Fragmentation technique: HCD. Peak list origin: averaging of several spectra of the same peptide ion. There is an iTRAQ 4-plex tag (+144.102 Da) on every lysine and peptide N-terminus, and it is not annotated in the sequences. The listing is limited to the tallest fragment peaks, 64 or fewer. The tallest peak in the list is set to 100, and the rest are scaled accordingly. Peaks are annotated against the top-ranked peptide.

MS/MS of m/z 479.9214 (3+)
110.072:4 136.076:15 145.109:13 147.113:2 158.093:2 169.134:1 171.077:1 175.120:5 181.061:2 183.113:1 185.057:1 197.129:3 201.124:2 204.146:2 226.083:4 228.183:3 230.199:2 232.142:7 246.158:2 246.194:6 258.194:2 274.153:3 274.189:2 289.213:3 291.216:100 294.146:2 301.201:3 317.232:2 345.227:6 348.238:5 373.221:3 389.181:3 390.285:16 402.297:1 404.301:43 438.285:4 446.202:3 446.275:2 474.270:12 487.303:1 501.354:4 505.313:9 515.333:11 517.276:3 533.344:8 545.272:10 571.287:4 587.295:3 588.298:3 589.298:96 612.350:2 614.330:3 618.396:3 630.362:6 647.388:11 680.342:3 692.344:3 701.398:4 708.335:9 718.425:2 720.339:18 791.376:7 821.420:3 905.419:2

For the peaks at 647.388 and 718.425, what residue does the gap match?
The spacing of 71.037 matches alanine (A), whose residue mass is 71.037.

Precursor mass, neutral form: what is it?
By the relation M = (m/z − 1.00728) × 3, M is 1436.742 Da.

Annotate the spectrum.
291.22 (y1) | 404.30 (y2) | 533.34 (y3) | 647.39 (y4) | 718.43 (y5) | 232.14 (b1) | 345.23 (b2) | 474.27 (b3) | 589.30 (b4) | 720.34 (b5) | 791.38 (b6) | 905.42 (b7) | 274.19 (y1-NH3) | 515.33 (y3-H2O) | 630.36 (y4-NH3) | 701.40 (y5-NH3) | 571.29 (b4-H2O) | 204.15 (a1) | 317.23 (a2) | 446.28 (a3) | 692.34 (a5) | 145.11 (tag ion)

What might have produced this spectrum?
SIEDMANEIK (very high)

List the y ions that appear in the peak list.
y1, y2, y3, y4 and y5.

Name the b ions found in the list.
b1, b2, b3, b4, b5, b6 and b7.

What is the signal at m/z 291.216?
The identity of the m/z 291.216 peak is y1: the last residue (K), charge 1+.